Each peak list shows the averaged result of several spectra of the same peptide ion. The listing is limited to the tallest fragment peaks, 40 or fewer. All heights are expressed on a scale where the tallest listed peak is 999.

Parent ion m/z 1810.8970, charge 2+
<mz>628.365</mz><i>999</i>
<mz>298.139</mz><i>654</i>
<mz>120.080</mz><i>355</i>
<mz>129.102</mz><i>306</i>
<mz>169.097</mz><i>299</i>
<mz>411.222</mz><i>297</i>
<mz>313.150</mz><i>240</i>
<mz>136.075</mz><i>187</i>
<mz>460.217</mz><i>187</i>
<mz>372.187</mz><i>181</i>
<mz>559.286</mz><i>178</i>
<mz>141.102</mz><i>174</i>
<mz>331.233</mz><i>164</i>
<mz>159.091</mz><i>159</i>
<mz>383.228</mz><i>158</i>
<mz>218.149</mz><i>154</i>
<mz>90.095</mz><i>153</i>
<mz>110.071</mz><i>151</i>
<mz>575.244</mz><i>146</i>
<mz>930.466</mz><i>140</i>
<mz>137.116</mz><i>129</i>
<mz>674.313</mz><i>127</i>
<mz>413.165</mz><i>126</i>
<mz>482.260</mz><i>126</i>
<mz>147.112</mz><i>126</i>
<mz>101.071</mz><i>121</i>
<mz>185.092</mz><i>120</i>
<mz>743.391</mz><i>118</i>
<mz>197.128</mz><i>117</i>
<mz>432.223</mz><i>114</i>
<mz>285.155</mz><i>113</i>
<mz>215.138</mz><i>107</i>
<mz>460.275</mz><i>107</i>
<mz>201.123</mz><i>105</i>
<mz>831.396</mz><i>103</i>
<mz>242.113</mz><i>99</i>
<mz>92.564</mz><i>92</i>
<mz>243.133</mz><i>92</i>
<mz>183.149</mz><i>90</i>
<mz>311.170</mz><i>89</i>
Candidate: KQDPSGAFVWTTYAALQSLQAGLNQSDDPAEIAK [90%]
Calculated monoisotopic mass: 3619.7795 Da; From protein: Leu/Ile/Val-binding protein (livJ, P0AD96); Protein positions: 292-325; Protein's organism: Escherichia coli; Order taken from the database: K1-D3, P4-F8, W10-D27, P29-A30
Interpreted peaks:
101.071,imm(Q)
120.080,imm(F)
129.102,y1-H2O
136.075,imm(Y)
147.112,y1
159.091,imm(W)
201.123,y2-NH3
218.149,y2
242.113,internal-PSG
285.155,internal-GLN
298.139,internal-PAE
313.150,internal-PSGA
331.233,y3
372.187,b3
411.222,internal-PAEI
413.165,internal-DPAE
460.217,internal-PSGAF
460.275,y4
482.260,internal-PAEIA
559.286,internal-PSGAFV
628.365,y6
743.391,y7
831.396,b8
930.466,b9

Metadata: The sample comes from Escherichia coli. The data were collected using HCD fragmentation.